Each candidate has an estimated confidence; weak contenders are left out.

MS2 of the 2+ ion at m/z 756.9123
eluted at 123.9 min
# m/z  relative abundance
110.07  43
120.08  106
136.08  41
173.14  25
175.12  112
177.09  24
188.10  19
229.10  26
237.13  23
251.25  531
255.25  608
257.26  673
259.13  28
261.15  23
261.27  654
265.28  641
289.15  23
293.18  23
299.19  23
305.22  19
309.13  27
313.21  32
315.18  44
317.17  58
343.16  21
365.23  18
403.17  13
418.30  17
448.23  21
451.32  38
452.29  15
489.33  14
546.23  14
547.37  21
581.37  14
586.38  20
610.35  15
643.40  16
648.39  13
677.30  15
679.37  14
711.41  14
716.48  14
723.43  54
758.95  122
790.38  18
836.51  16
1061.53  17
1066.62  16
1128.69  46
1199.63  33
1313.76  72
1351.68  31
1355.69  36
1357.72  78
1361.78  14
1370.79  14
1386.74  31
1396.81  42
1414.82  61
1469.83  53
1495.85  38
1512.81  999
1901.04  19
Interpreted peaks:
* 120.08 = imm. F
* 175.12 = y1
* 448.23 = y3
* 546.23 = y4-NH3
* 610.35 = b3
* 677.30 = y5
* 723.43 = b4
* 790.38 = y6
* 836.51 = b5
* 1061.53 = y9
* 1512.81 = parent
Interpretation: [TMTpro]-FSALLNDC[Carbamidomethyl]IR - strong
Mods: a TMTpro tag on the N-terminus and carbamidomethylation on C8; Calculated monoisotopic mass: 1511.8091 Da; Matched intensity: 23%; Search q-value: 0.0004; Taxon: Cricetulus griseus; Residues whose order the peaks leave open: S2-A3, N6-D7, C8-I9

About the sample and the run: Sample organism: Cricetulus griseus. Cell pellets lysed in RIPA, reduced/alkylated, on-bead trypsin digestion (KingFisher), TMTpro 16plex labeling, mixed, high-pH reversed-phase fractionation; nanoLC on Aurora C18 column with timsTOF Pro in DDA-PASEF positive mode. Peptides were produced with trypsin as the protease. The instrument used was timsTOF Pro.